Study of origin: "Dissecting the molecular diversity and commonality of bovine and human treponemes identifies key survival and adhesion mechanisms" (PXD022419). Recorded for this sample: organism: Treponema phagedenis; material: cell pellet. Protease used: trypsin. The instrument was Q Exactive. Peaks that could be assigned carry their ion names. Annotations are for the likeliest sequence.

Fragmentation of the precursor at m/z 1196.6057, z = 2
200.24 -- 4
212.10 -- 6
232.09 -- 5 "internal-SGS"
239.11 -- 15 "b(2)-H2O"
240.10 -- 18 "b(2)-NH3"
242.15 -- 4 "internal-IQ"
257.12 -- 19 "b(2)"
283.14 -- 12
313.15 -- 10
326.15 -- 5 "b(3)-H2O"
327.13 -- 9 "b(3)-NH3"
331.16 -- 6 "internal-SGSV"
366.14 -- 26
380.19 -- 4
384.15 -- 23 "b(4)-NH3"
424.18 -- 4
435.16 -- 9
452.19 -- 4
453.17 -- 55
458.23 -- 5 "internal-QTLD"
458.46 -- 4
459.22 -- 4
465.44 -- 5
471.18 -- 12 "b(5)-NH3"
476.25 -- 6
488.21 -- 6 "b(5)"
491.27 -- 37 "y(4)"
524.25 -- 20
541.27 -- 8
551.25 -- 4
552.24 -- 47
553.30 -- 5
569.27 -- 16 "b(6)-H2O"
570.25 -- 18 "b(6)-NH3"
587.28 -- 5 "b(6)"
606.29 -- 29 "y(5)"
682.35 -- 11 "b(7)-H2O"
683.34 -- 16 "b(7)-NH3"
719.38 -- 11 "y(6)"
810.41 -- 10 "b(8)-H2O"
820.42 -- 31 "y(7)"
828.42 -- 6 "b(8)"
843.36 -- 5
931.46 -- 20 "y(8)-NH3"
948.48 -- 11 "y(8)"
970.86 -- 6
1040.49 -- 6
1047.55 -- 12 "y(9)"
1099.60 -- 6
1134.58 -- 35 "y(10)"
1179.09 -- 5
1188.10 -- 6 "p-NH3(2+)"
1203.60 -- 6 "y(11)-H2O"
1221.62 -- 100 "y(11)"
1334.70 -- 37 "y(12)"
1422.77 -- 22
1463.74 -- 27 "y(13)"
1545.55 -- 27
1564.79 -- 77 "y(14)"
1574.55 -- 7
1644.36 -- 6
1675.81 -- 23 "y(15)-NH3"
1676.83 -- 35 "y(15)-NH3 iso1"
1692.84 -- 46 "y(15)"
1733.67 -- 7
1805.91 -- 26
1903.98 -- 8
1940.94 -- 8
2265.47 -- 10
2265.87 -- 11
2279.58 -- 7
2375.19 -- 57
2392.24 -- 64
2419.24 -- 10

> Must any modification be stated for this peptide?
Yes. Modification list: carbamidomethylation on C19.

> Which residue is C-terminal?
Lysine [K].

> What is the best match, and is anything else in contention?
- QQSGSVIQTEISSVQTLDC(cam)ALK (very high, 99%)

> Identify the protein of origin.
Ribosomal RNA small subunit methyltransferase E (FUT82_16505, A0A0B7GXN5, Treponema phagedenis), residues 138 to 159.